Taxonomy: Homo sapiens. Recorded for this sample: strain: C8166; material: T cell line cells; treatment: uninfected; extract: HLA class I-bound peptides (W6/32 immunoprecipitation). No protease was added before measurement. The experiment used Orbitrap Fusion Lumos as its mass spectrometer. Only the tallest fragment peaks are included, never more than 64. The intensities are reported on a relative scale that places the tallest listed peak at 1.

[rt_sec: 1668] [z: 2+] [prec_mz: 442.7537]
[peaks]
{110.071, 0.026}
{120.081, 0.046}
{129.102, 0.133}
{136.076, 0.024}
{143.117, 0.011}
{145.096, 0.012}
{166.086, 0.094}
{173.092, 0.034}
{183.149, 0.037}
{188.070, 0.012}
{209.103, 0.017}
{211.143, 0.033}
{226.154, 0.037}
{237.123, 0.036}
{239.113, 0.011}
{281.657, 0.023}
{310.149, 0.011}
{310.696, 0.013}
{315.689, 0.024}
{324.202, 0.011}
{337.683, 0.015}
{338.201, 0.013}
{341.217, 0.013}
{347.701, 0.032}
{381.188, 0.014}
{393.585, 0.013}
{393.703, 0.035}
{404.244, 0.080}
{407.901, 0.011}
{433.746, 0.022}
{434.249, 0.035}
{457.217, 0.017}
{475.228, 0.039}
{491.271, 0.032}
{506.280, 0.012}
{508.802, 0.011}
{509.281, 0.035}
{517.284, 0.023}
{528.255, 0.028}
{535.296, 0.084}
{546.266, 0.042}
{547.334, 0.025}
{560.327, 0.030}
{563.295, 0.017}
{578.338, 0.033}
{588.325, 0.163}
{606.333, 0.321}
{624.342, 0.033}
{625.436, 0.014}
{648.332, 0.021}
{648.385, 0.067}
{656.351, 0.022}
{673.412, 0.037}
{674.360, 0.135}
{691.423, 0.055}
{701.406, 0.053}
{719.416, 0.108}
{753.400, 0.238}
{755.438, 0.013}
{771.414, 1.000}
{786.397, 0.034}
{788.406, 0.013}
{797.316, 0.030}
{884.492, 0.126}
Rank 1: LPKAHTAF
Match confidence: 99%
Modified residues: none; Molecular formula: C42H65N11O10; Calculated monoisotopic mass: 883.4916 Da; Precursor error: +1.4 ppm; Explained intensity: 75%; Backbone bonds with an ion: 7 of 7; Protein: Lanosterol synthase (LSS, P48449); Location: 67-74; Organism: Homo sapiens; Neutral mass: 883.493 Da; Residues whose order the peaks leave open: none
Annotated peaks: [(166.086, "y1"), (237.123, "y2"), (475.228, "y4"), (546.266, "y5"), (674.360, "y6"), (337.683, "y6^2"), (771.414, "y7"), (211.143, "b2"), (547.334, "b5"), (648.385, "b6"), (719.416, "b7"), (457.217, "y4-H2O"), (528.255, "y5-H2O"), (656.351, "y6-H2O"), (753.400, "y7-H2O"), (315.689, "b6-H2O^2"), (701.406, "b7-H2O"), (183.149, "a2"), (691.423, "a7"), (433.746, "precursor-H2O^2"), (884.492, "precursor"), (145.096, "int(TA-CO)"), (173.092, "int(TA)"), (209.103, "int(AH)"), (226.154, "int(PK)"), (239.113, "int(HT)"), (310.149, "int(AHT)"), (381.188, "int(AHTA)"), (434.249, "int(PKAH)"), (535.296, "int(PKAHT)"), (606.333, "int(PKAHTA)"), (110.071, "immonium H"), (120.081, "immonium F")]